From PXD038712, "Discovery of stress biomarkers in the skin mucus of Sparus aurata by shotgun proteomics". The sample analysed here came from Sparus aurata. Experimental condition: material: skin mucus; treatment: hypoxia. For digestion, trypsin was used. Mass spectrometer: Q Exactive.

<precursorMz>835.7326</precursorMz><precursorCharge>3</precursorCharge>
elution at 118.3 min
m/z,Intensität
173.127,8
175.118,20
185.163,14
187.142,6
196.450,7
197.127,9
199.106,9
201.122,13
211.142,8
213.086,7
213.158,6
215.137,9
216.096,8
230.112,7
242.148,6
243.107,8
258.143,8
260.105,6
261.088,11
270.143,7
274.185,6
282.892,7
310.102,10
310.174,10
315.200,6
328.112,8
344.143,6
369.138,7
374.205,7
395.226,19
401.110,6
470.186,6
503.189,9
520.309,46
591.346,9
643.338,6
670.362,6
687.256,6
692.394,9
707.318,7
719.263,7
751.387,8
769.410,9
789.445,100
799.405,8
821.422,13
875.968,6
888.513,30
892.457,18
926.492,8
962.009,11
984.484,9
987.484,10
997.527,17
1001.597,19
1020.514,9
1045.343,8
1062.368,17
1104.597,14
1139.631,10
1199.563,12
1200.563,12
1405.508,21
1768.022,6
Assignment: MENQSENNDIDDVIVPTAPLYK (near certain)
Monoisotopic mass: 2504.1741 Da | Mass error: +0.8 ppm | Share of listed intensity explained: 53% | Order not fixed by the main ion series: M1-E2, N3-Q4, S5-E6, N7-D9, I10-D12, P19-L20, Y21-K22
Annotated peaks:
| m/z | ion |
|---|---|
| 185.163 | int(VI-CO) |
| 197.127 | int(VP) |
| 199.106 | int(PT) |
| 211.142 | int(PL) |
| 213.158 | int(VI) |
| 216.096 | int(QS) |
| 243.107 | int(NQ) |
| 261.088 | b2 |
| 270.143 | int(PTA) |
| 310.174 | y2 |
| 344.143 | int(DID) |
| 374.205 | int(PLY) |
| 395.226 | y7++ |
| 503.189 | b4 |
| 520.309 | y4 |
| 591.346 | y5 |
| 643.338 | int(PTAPLY) |
| 692.394 | y6 |
| 719.263 | b6 |
| 789.445 | y7 |
| 888.513 | y8 |
| 1001.597 | y9 |
| 1045.343 | b9-NH3 |
| 1062.368 | b9 |
| 1405.508 | b12 |